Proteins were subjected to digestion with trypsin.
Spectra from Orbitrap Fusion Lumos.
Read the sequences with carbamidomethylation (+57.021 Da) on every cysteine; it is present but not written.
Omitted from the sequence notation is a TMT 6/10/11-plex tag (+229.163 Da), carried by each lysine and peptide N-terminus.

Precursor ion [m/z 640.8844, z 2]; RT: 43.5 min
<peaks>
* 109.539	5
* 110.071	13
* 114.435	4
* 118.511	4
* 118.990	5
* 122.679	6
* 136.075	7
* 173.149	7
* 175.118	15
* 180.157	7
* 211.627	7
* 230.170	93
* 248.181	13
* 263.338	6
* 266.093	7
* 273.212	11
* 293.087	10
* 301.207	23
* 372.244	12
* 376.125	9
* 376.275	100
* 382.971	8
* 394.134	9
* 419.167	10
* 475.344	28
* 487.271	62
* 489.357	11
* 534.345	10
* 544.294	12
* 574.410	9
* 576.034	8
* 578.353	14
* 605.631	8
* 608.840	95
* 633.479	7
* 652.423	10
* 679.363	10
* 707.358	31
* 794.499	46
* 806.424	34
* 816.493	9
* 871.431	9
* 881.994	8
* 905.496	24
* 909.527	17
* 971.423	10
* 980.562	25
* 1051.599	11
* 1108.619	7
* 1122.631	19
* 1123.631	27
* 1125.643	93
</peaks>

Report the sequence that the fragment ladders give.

The neutral mass calculated from the precursor m/z 640.8844 and charge 2+ is 1279.754 Da.

y ladder (C-terminus first), start = water + proton (19.018):
y1 376.275: +357.257 = K(+229.16)
y2 475.344: +99.069 = V
y3 574.410: +99.066 = V
y5 794.499: +220.089 = a gap consistent with G + Y
y6 909.527: +115.028 = D
y7 980.562: +71.035 = A
Whole peptide (MH+) minus the last y ion: 300.20 = A with the terminal +229.16

The b series goes from the N-terminus, and its starting value is a proton (1.007):
b1 301.207: +300.200 = A with the terminal +229.16
b2 372.244: +71.037 = A
b3 487.271: +115.027 = D
b4 544.294: +57.023 = G
b5 707.358: +163.064 = Y
b6 806.424: +99.066 = V
b7 905.496: +99.072 = V
Delta mass, final b ion to full peptide (MH+ minus water): 357.25 = K(+229.16)

The match is the peptide AADGYVVK. Its calculated mass is 1279.754 Da.

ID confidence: 0.99
Fragment assignments: y1 at 376.275, y2 at 475.344, y3 at 574.410, y5 at 794.499, y6 at 909.527, y7 at 980.562, b1 at 301.207, b2 at 372.244, b3 at 487.271, b4 at 544.294, b5 at 707.358, b6 at 806.424, b7 at 905.496, a1 at 273.212, a5 at 679.363, Imm-Y at 136.075, whole tag at 230.170